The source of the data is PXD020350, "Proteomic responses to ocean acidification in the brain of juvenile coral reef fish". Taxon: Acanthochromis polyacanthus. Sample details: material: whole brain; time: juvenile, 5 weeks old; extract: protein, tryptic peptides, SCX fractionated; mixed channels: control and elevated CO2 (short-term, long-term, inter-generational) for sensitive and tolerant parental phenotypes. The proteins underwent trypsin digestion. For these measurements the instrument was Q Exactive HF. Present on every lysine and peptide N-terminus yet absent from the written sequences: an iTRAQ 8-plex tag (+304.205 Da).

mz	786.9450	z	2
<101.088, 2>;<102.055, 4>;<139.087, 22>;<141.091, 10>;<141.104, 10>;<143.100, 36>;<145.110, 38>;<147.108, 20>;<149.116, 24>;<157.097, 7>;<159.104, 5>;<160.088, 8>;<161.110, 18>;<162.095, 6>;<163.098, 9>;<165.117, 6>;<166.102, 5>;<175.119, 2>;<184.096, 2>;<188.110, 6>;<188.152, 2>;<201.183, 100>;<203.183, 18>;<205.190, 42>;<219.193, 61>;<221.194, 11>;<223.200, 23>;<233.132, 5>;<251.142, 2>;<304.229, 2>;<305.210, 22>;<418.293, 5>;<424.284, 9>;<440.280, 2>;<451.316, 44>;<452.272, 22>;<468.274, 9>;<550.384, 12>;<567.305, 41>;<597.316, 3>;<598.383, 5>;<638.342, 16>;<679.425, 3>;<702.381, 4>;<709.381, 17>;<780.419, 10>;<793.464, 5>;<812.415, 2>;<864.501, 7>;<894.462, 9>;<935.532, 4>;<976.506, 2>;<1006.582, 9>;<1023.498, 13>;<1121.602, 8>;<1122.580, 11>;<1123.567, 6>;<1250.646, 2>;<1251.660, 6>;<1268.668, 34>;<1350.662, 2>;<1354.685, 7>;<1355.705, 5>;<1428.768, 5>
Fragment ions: y1 = 451.316, y2 = 550.384, y3 = 679.425, y4 = 793.464, y5 = 864.501, y6 = 935.532, y6 2+ = 468.274, y7 = 1006.582, y8 = 1121.602, b1 = 452.272, b2 = 567.305, b3 = 638.342, b4 = 709.381, b5 = 780.419, b6 = 894.462, b7 = 1023.498, b8 = 1122.580, a1 = 424.284, Imm-E = 102.055, tag ion = 305.210
Best hit: FDAAANEVK - 0.99
Mods: only the fixed ones
Chemical formula: C56[13C]14H113N17[15N]2O21
Calculated monoisotopic mass: 1571.8769 Da
Intensity explained: 32%
Bonds covered: 8 of 8
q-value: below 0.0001
From protein: Acyl-CoA-binding protein (A0A3Q1ENG8)
Protein positions: 8-16
Species: Acanthochromis polyacanthus
Neutral mass: 1571.875 Da